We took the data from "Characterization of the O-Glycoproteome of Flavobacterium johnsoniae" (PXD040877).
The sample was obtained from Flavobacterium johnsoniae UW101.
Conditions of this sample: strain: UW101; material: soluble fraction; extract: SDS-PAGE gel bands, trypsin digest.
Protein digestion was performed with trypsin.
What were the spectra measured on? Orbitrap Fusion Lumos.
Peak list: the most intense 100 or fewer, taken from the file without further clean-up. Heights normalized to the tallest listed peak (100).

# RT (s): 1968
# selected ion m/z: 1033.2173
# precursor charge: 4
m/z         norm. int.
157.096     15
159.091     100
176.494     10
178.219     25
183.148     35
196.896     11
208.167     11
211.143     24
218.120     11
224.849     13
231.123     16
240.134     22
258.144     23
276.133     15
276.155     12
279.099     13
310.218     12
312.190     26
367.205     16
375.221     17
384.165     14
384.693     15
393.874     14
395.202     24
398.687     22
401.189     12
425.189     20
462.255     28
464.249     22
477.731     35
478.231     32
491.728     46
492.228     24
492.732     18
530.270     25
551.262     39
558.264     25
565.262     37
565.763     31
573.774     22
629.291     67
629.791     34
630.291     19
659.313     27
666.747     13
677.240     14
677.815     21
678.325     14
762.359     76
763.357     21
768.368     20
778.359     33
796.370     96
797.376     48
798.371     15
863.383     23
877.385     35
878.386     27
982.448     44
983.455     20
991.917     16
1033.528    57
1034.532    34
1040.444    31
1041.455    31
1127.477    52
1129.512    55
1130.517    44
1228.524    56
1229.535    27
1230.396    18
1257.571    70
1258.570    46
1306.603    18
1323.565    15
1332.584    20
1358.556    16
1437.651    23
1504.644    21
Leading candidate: GVTHYTHWFQPLTGTTAEKHDAFFETSYDGNESVEK (prob. 0.99)
Molecular formula: C186H261N47O61
Error: -8.8 ppm
Backbone bonds with an ion: 19 of 35
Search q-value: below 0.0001
From protein: Glutamine synthetase, catalytic region (Fjoh_2345, A5FHE2)
Taxon: Flavobacterium johnsoniae
Stretches of unproven order: G1-V2, L12-F23, F24-E25, G30-E32, E35-K36
Fragment annotation: 159.091 [imm(W)], 796.370 [b7], 762.359 [y7], 1257.571 [b10], 629.291 [b10 2+], 1228.524 [y11], 1129.512 [b9], 1127.477 [y10], 797.376 [b7 isotope], 491.728 [b8 2+], 1258.570 [b10 isotope], 982.448 [b8], 1130.517 [b9 isotope], 565.262 [b9 2+], 183.148 [internal PL-CO], 877.385 [y8], 629.791 [b10 2+ isotope], 778.359 [b7-H2O], 1040.444 [y9], 1041.455 [y9 isotope], 565.763 [b9 2+ isotope], 462.255 [y4], 659.313 [b6], 1229.535 [y11 isotope], 878.386 [y8 isotope], 312.190 [internal PLT], 530.270 [a5], 558.264 [b5], 395.202 [b4], 211.143 [internal PL], 492.228 [b8 2+ isotope], 258.144 [b3], 398.687 [b7 2+], 240.134 [b3-H2O], 677.815 [b11 2+], 763.357 [y7 isotope], 1504.644 [y13], 425.189 [internal THW], 983.455 [b8 isotope], 630.291 [b10 2+ 2nd isotope], 492.732 [b8 2+ 2nd isotope], 375.221 [y3], 367.205 [a4], 1323.565 [y24-NH3 2+], 157.096 [b2], 276.133 [internal FQ], 276.155 [y2]